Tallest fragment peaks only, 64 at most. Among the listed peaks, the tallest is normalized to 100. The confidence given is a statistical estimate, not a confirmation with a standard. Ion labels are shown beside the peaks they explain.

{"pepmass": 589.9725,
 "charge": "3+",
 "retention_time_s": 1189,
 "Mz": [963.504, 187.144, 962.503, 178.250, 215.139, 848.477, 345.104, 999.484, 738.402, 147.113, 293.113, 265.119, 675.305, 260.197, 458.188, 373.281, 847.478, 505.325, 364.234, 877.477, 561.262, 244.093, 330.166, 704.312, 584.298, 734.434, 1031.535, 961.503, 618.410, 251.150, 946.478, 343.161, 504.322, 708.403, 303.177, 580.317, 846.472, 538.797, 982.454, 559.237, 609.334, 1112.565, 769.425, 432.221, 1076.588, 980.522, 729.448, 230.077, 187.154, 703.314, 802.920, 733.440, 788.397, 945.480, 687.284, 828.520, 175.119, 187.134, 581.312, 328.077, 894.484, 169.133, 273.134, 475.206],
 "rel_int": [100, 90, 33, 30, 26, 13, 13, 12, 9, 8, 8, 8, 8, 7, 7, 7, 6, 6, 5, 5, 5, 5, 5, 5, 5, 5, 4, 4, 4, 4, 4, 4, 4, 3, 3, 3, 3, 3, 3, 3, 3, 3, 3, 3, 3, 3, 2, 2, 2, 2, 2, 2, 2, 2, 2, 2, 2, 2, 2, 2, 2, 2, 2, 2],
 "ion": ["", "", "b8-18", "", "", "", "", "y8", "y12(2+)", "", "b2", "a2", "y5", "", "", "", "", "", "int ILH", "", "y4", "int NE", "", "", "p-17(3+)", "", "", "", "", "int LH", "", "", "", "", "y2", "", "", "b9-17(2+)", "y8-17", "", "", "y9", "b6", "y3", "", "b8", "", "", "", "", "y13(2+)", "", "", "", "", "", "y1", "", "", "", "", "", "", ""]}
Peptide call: YEILHLPNLNEEQR
Match confidence: 99%
Lower-ranked matches: none
Molecular formula: C78H122N22O25; Theoretical neutral mass: 1766.8951 Da; Matched intensity: 23%; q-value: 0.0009; Measured neutral mass: 1766.896 Da; Specificity: one end was not made by the enzyme; Residues the ladder does not order: I3-H5, P7-N8

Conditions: Species sampled: Homo sapiens. Protein cleavage by trypsin. Measured on Orbitrap Fusion Lumos (HCD).